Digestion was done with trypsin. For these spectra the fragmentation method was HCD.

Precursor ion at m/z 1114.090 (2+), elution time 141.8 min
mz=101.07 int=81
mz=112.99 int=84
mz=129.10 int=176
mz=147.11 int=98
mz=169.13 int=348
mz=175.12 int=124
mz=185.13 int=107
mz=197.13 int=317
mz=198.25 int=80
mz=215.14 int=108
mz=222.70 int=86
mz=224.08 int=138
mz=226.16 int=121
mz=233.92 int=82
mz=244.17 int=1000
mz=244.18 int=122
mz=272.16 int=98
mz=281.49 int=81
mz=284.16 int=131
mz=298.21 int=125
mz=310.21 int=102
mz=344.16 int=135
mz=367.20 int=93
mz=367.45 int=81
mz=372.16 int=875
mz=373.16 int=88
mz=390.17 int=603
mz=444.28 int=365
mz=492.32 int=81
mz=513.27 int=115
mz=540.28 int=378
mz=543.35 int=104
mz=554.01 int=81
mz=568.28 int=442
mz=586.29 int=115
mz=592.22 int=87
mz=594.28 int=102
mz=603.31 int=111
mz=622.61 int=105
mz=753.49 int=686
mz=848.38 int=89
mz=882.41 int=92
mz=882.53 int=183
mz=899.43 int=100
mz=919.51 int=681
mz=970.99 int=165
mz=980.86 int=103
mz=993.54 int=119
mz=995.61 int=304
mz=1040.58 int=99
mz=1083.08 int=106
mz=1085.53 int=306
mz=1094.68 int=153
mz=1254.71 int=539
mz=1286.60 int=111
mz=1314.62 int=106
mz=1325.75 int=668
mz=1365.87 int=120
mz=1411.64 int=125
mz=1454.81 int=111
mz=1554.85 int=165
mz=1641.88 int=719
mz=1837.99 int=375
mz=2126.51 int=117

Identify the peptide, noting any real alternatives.
  EIM[Oxidation]PVSTQAC[Carbamidomethyl]VIEPIVSIPK, probability 0.99

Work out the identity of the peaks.
244.17 [y2], 372.16 [b3-H2O], 1641.88 [y15], 753.49 [y7], 919.51 [y17++], 1325.75 [y12], 390.17 [b3], 1254.71 [y11], 568.28 [b5-H2O], 1837.99 [y17], 444.28 [y4], 169.13 [int. PV-CO], 197.13 [int. PV], 995.61 [y9], 882.53 [y8], 129.10 [y1-H2O], 1554.85 [y14], 1094.68 [y10], 344.16 [int. M[Oxidation]PV], 284.16 [int. PVS], 226.16 [y2-H2O], 586.29 [b5], 513.27 [int. PVSTQ], 215.14 [a2], 543.35 [y5], 310.21 [int. PIV], 147.11 [y1], 101.07 [imm(Q)]

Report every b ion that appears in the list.
b3 and b5.

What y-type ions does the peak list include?
y1, y2, y4, y5, y7, y8, y9, y10, y11, y12, y14, y15 and y17.

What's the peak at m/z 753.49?
The peak at m/z 753.49 is y7: the last 7 residues (PIVSIPK), charge 1+.